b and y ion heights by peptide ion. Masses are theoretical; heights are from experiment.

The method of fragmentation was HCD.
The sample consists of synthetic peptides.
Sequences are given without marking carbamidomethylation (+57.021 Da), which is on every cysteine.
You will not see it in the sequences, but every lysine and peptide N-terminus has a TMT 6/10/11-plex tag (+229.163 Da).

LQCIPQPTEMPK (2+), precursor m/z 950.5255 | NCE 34
mz 343.254 abund 27 b1
mz 376.276 abund 13 y1
mz 466.260 abund 1 y6(2+)
mz 471.313 abund 25 b2
mz 473.328 abund 100 y2
mz 578.815 abund 2 y8(2+)
mz 604.369 abund 25 y3
mz 631.344 abund 70 b3
mz 733.412 abund 8 y4
mz 744.428 abund 67 b4
mz 834.459 abund 2 y5
mz 841.480 abund 3 b5
mz 931.512 abund 39 y6
mz 969.539 abund 21 b6
mz 1059.571 abund 2 y7
mz 1156.623 abund 41 y8
mz 1167.639 abund 1 b8
mz 1269.707 abund 3 y9
mz 1296.682 abund 6 b9
mz 1427.722 abund 3 b10

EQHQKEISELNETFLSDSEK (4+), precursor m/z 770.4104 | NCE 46
mz 312.669 abund 14 b3(2+)
mz 359.213 abund 51 b1
mz 370.554 abund 31 b5(3+)
mz 376.276 abund 100 y1
mz 376.698 abund 24 b4(2+)
mz 413.568 abund 70 b6(3+)
mz 451.263 abund 21 b7(3+)
mz 480.273 abund 13 b8(3+)
mz 487.271 abund 48 b2
mz 505.318 abund 39 y2
mz 523.288 abund 37 b9(3+)
mz 555.327 abund 39 b5(2+)
mz 560.982 abund 7 b10(3+)
mz 592.350 abund 94 y3
mz 598.997 abund 6 b11(3+)
mz 619.848 abund 83 b6(2+)
mz 624.330 abund 30 b3
mz 676.390 abund 35 b7(2+)
mz 707.377 abund 38 y4
mz 719.906 abund 31 b8(2+)
mz 752.389 abund 23 b4
mz 762.411 abund 5 b15(3+)
mz 776.418 abund 14 y16(3+)
mz 784.428 abund 72 b9(2+)
mz 794.409 abund 63 y5
mz 840.970 abund 20 b10(2+)
mz 897.991 abund 23 b11(2+)
mz 907.493 abund 16 y6
mz 1054.562 abund 5 y7

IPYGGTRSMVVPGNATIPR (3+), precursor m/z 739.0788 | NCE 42
mz 175.119 abund 40 y1
mz 272.172 abund 56 y2
mz 343.254 abund 100 b1
mz 385.256 abund 9 y3
mz 413.233 abund 7 y8(2+)
mz 440.307 abund 3 b2
mz 486.303 abund 12 y4
mz 487.785 abund 5 b7(2+)
mz 531.301 abund 4 b8(2+)
mz 557.341 abund 6 y5
mz 596.821 abund 7 b9(2+)
mz 603.370 abund 9 b3
mz 646.355 abund 20 b10(2+)
mz 660.392 abund 8 b4
mz 671.383 abund 7 y6
mz 695.889 abund 30 b11(2+)
mz 717.413 abund 9 b5
mz 728.405 abund 14 y7
mz 772.926 abund 5 b13(2+)
mz 806.933 abund 4 y16(2+)
mz 818.461 abund 5 b6
mz 825.458 abund 75 y8
mz 829.948 abund 11 b14(2+)
mz 865.466 abund 7 b15(2+)
mz 888.465 abund 4 y17(2+)
mz 924.526 abund 19 y9
mz 936.991 abund 43 y18(2+)
mz 1023.595 abund 11 y10
mz 1154.635 abund 4 y11
mz 1241.667 abund 15 y12

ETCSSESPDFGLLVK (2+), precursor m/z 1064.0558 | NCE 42
mz 359.213 abund 66 b1
mz 376.276 abund 100 y1
mz 460.260 abund 28 b2
mz 475.344 abund 44 y2
mz 588.428 abund 28 y3
mz 620.291 abund 27 b3
mz 701.512 abund 10 y4
mz 707.323 abund 30 b4
mz 758.534 abund 13 y5
mz 794.355 abund 26 b5
mz 905.602 abund 16 y6
mz 923.398 abund 42 b6
mz 1010.430 abund 32 b7
mz 1117.682 abund 8 y8
mz 1222.510 abund 18 b9
mz 1426.599 abund 6 b11

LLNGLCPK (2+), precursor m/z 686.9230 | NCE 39
mz 343.254 abund 69 b1
mz 376.276 abund 17 y1
mz 456.338 abund 31 b2
mz 473.328 abund 100 y2
mz 570.381 abund 20 b3
mz 627.403 abund 22 b4
mz 633.359 abund 32 y3
mz 740.487 abund 22 b5
mz 746.443 abund 5 y4
mz 803.465 abund 14 y5
mz 900.517 abund 22 b6
mz 917.508 abund 16 y6
mz 1030.592 abund 16 y7

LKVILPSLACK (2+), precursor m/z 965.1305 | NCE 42
mz 343.254 abund 30 b1
mz 376.276 abund 34 y1
mz 513.378 abund 8 b5(2+)
mz 536.306 abund 29 y2
mz 605.420 abund 5 b7(2+)
mz 607.344 abund 23 y3
mz 700.512 abund 100 b2
mz 720.428 abund 8 y4
mz 794.007 abund 1 y10(2+)
mz 799.581 abund 74 b3
mz 807.460 abund 6 y5
mz 904.512 abund 49 y6
mz 912.665 abund 50 b4
mz 1017.596 abund 12 y7
mz 1025.749 abund 25 b5
mz 1130.681 abund 4 y8
mz 1209.833 abund 4 b7
mz 1229.749 abund 3 y9
mz 1322.918 abund 1 b8

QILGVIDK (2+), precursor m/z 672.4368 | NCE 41
mz 358.229 abund 100 b1
mz 376.276 abund 76 y1
mz 471.313 abund 52 b2
mz 491.303 abund 22 y2
mz 584.397 abund 29 b3
mz 604.387 abund 23 y3
mz 641.418 abund 37 b4
mz 703.455 abund 7 y4
mz 740.487 abund 27 b5
mz 760.477 abund 34 y5
mz 853.571 abund 8 b6
mz 873.561 abund 23 y6
mz 968.598 abund 15 b7
mz 986.645 abund 18 y7

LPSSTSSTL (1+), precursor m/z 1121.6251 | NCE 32
mz 343.254 abund 100 b1
mz 440.307 abund 6 b2
mz 527.339 abund 13 b3
mz 614.371 abund 14 b4
mz 715.419 abund 12 b5
mz 779.378 abund 60 y8
mz 802.451 abund 12 b6
mz 889.483 abund 15 b7
mz 990.531 abund 8 b8

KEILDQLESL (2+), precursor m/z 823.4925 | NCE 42
mz 132.102 abund 4 y1
mz 219.134 abund 6 y2
mz 529.337 abund 100 b5(2+)
mz 587.428 abund 5 b1
mz 593.366 abund 36 b6(2+)
mz 649.908 abund 5 b7(2+)
mz 714.429 abund 3 b8(2+)
mz 716.471 abund 7 b2
mz 829.555 abund 4 b3
mz 942.639 abund 2 b4
mz 1057.666 abund 10 b5
mz 1185.724 abund 3 b6